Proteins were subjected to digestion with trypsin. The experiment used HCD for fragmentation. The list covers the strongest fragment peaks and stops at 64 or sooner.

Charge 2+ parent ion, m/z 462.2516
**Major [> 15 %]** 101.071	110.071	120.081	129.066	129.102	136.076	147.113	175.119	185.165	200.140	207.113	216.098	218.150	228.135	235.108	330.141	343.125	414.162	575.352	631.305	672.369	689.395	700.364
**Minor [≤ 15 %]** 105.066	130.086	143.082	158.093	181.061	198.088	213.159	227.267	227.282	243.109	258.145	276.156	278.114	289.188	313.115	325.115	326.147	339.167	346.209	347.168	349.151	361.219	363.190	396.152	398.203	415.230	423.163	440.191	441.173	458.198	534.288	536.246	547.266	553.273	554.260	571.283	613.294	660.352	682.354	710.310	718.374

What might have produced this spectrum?
AYNLTSVR
P(correct): 0.85

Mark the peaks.
* 175.119 = y1
* 361.219 = y3
* 575.352 = y5
* 689.395 = y6
* 235.108 = b2
* 349.151 = b3
* 158.093 = y1-NH3
* 672.369 = y6-NH3
* 207.113 = a2
* 136.076 = imm(Y)

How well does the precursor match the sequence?
The calculated m/z equals 462.2509; accordingly, the error equals +1.5 ppm.

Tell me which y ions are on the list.
y1, y3, y5 and y6.

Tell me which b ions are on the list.
b2 and b3.

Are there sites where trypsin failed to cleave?
Missed sites: 0.